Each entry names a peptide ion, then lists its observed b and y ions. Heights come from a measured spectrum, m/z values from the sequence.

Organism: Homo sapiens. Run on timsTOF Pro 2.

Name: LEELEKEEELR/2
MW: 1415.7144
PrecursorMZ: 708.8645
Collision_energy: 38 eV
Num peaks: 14
243.1339 23 b2
288.2030 22 y2
372.1765 100 b3
417.2456 14 y3
485.2606 34 b4
546.2882 21 y4
614.3032 23 b5
675.3308 43 y5
803.4258 20 y6
871.4407 22 b7
932.4683 7 y7
1045.5524 13 y8
1129.5259 9 b9
1174.5950 15 y9

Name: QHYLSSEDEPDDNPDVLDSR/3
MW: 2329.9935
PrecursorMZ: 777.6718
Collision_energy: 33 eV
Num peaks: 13
401.2087 87 y7^2
490.2620 85 y4
621.7835 89 y11^2
629.3042 100 b5
704.3574 97 y6
765.8026 79 b13^2
801.4101 61 y7
845.3788 43 b7
871.8425 72 b15^2
960.4058 52 b8
1030.4800 63 y9
1035.4321 71 b18^2
1089.4484 96 b9

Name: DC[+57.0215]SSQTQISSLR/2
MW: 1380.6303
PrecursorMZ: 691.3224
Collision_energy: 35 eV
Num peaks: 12
276.0649 81 b2
363.0969 100 b3
375.2350 79 y3
462.2671 89 y4
575.3511 81 y5
679.2352 96 b6
703.4097 24 y6
804.4574 97 y7
807.2938 40 b7
920.3778 32 b8
932.5160 86 y8
1106.5801 56 y10

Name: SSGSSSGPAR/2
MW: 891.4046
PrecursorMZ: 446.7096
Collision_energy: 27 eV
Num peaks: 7
343.2088 100 y3
400.2303 48 y4
487.2623 71 y5
574.2944 69 y6
661.3264 55 y7
718.3478 59 y8
805.3799 34 y9

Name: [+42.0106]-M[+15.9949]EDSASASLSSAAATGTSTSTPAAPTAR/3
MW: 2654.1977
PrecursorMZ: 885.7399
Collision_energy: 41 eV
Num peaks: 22
319.0958 47 b2
434.1228 38 b3
444.2565 100 y4
521.1548 36 b4
592.1919 36 b5
679.2239 15 b6
683.3835 45 y7
750.2610 34 b7
784.4312 71 y8
837.2931 25 b8
853.4212 70 y19^2
871.4632 21 y9
909.9633 23 y20^2
950.3771 25 b9
953.4792 38 y21^2
972.5109 29 y10
988.9978 35 y22^2
1037.4092 20 b10
1059.5430 27 y11
1160.5906 27 y12
1233.5831 41 y27^2
1460.7340 23 y16

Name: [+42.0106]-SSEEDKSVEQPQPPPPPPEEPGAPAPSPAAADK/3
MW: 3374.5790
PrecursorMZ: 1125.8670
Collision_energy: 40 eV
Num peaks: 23
475.1671 86 b4
572.3038 65 y6
575.2986 95 y13^2
718.2890 42 b6
742.3310 80 b13^2
756.3887 51 y8
849.9203 90 y18^2
898.4467 80 y19^2
904.3894 41 b8
924.4785 62 y10
946.9731 55 y20^2
995.4995 99 y21^2
995.5156 100 y11
1033.4320 50 b9
1059.5287 88 y22^2
1108.0552 55 y23^2
1149.5898 40 y13
1161.4906 49 b10
1191.0426 78 b22^2
1236.6057 40 y25^2
1329.6559 51 y27^2
1386.6019 35 b12
1580.7075 24 b14

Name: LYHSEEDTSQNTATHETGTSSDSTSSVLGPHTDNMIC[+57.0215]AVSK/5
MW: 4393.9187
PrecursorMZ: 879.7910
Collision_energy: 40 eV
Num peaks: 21
564.2810 53 y5
595.7516 80 b10^2
630.2882 42 b5
652.7731 63 b11^2
715.3318 5 y13^2
771.8738 37 y14^2
821.4080 55 y15^2
857.8688 10 b15^2
864.9240 44 y16^2
908.4400 65 y17^2
958.9639 100 y18^2
1001.4247 60 b18^2
1002.4799 34 y19^2
1037.4755 46 y9
1051.9485 35 b19^2
1062.4375 20 b9
1095.4645 58 b20^2
1138.5231 52 y10
1190.4960 49 b10
1196.4940 42 b22^2
1275.5820 24 y11

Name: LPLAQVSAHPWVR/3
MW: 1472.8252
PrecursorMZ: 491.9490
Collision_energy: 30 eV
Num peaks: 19
274.1874 42 y2
324.2282 49 b3
347.6928 58 y5^2
395.2653 31 b4
426.7274 77 y7^2
460.2667 36 y3
476.2616 100 y8^2
540.2909 6 y9^2
557.3195 68 y4
575.8094 51 y10^2
622.3923 31 b6
632.3515 35 y11^2
650.3641 11 b12^2
680.8779 33 y12^2
694.3784 32 y5
765.4155 43 y6
852.4475 41 y7
951.5159 33 y8
1079.5745 58 y9